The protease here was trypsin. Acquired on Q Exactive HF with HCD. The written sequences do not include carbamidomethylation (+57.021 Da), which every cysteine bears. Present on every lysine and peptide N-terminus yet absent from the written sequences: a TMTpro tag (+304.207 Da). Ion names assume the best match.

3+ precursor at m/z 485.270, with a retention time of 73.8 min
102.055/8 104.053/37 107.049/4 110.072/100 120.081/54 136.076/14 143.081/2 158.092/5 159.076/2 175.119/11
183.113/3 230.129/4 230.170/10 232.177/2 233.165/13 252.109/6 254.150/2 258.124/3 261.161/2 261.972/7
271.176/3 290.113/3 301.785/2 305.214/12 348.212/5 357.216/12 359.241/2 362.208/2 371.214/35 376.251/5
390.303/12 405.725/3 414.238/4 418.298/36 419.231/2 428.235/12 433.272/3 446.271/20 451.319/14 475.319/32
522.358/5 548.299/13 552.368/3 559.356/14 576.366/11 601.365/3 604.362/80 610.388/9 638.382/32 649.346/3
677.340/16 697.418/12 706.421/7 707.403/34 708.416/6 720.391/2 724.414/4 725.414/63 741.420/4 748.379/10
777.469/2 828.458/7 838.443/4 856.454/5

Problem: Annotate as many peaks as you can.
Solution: 175.119 y_1, 359.241 y_3, 446.271 y_4, 559.356 y_5, 706.421 y_6, 376.251 b_1, 433.272 b_2, 548.299 b_3, 677.340 b_4, 748.379 b_5, 158.092 y_1-NH3, 271.176 y_2-NH3, 649.346 a_4, 102.055 imm(E), 120.081 imm(F), 305.214 tag ion

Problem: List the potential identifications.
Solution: AGDEAFLSALR 99%

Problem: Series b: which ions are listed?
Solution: b1, b2, b3, b4 and b5.